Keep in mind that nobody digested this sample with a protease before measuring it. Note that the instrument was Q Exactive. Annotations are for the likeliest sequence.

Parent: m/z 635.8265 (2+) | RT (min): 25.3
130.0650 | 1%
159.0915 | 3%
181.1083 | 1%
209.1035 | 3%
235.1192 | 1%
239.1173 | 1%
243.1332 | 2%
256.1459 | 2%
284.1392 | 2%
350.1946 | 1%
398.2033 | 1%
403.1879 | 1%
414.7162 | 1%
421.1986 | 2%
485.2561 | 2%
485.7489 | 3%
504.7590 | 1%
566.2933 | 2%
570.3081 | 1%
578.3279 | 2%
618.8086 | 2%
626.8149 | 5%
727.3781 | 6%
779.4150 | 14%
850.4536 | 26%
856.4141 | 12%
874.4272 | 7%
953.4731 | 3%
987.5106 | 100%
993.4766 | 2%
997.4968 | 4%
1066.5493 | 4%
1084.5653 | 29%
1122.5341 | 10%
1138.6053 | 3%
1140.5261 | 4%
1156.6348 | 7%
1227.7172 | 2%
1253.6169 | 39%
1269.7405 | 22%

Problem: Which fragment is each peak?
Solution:
398.2033,y3
566.2933,y5
779.4150,y7
850.4536,y8
987.5106,y9
1084.5653,y10
284.1392,b2
421.1986,b3
243.1332,y2-H2O
485.2561,y9-H2O^2
485.7489,y9-NH3^2
1066.5493,y10-H2O
403.1879,b3-H2O
856.4141,b8-NH3
993.4766,b9-NH3
256.1459,a2
626.8149,precursor-H2O^2
181.1083,HA-CO internal
209.1035,HA internal
235.1192,PH internal
159.0915,Imm-W

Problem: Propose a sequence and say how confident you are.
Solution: WPHAGRPAHEL
ID confidence: 0.99